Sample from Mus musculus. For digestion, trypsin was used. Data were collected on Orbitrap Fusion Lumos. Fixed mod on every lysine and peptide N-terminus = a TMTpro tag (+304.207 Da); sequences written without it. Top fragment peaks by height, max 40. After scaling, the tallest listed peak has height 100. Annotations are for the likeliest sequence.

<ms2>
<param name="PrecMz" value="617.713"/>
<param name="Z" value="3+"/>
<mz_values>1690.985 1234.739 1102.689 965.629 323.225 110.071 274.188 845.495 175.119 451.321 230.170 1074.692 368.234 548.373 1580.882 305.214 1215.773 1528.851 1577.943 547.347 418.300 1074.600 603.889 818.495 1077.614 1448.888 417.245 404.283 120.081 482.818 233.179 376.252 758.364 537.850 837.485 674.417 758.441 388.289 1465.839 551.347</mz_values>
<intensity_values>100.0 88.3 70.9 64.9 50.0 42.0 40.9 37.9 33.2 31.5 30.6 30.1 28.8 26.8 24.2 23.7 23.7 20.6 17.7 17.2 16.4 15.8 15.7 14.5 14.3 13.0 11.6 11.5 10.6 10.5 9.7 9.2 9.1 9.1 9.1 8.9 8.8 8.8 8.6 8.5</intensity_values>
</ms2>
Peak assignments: y2 at 274.188; y1 at 175.119; intact tag at 305.214; b8 at 1577.943; b4²⁺ at 547.347; b5²⁺ at 603.889; b7 at 1448.888; b1 at 404.283; y6 at 758.441
Suggested sequence: VKQELLEEVR [99%]
Modified residues: only the fixed ones
Formula: C70[13C]14H145N17[15N]4O24
Calculated monoisotopic mass: 1850.1122 Da
Intensity explained: 18%
Backbone bonds with an ion: 6 of 9
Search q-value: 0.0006
Protein: Vasodilator-stimulated phosphoprotein (Vasp, P70460)
Protein positions: 342-351
Taxon: Mus musculus
Observed mass: 1850.117 Da